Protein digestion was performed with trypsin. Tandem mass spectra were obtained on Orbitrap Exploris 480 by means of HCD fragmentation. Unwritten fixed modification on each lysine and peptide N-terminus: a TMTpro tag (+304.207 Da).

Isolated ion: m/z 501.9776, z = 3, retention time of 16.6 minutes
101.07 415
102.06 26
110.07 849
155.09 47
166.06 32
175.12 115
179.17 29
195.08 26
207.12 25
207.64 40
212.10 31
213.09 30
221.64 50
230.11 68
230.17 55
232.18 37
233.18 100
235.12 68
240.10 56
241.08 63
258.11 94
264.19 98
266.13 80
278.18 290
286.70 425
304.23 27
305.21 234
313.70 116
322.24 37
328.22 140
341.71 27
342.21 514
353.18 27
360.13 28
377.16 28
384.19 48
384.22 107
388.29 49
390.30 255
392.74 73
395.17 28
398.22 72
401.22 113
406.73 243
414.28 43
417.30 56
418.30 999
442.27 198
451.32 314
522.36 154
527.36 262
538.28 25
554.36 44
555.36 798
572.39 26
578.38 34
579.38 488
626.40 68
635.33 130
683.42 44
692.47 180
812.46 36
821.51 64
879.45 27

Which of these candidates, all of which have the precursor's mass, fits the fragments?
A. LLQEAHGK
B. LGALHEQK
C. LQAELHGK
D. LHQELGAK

Candidate D.

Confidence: 0.99
Explained peaks: 101.07 is imm Q, 102.06 is imm E, 110.07 is imm H, 230.11 is internal QE-CO, 240.10 is internal QE-H2O, 258.11 is internal QE, 266.13 is internal HQ, 278.18 is b2++, 305.21 is cleaved tag, 342.21 is b3++, 377.16 is internal HQE-H2O, 390.30 is a1+, 395.17 is internal HQE, 398.22 is b4-NH3++, 406.73 is b4++, 418.30 is b1+, 451.32 is y1+, 522.36 is y2+, 527.36 is a2+, 555.36 is b2+, 579.38 is y3+, 683.42 is b3+, 692.47 is y4+, 812.46 is b4+, 821.51 is y5+